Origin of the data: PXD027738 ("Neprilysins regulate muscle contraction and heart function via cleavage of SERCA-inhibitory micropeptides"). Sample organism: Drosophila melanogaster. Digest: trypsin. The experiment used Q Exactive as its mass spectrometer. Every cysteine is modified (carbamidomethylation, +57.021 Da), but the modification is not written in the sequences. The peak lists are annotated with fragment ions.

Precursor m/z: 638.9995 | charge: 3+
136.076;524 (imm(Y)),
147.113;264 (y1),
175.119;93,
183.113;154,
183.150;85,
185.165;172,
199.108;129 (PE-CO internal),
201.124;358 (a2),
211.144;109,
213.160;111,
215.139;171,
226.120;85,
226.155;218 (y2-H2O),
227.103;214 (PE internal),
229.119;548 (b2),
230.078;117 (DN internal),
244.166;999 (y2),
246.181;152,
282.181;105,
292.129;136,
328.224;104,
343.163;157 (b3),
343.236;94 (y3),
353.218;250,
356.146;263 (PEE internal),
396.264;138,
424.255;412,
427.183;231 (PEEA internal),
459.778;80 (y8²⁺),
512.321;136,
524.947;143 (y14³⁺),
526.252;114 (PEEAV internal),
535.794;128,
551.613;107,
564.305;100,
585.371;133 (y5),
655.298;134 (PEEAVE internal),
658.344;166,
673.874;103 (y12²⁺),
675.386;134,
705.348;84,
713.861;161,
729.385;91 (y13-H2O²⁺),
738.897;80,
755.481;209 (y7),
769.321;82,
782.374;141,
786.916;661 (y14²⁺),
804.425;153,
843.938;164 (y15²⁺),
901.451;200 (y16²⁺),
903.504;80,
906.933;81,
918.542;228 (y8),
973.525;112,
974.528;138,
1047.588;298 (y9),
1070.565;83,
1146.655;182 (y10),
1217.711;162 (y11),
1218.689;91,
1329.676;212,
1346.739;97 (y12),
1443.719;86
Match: IDNPEEAVEYGINKVPK
Chance of being right: 99%
Chemical formula: C85H135N21O29
Calculated mass: 1913.9735 Da
Share of listed intensity explained: 61%
Bond coverage: 13 of 16
Protein's organism: Drosophila melanogaster
Neutral mass: 1913.977 Da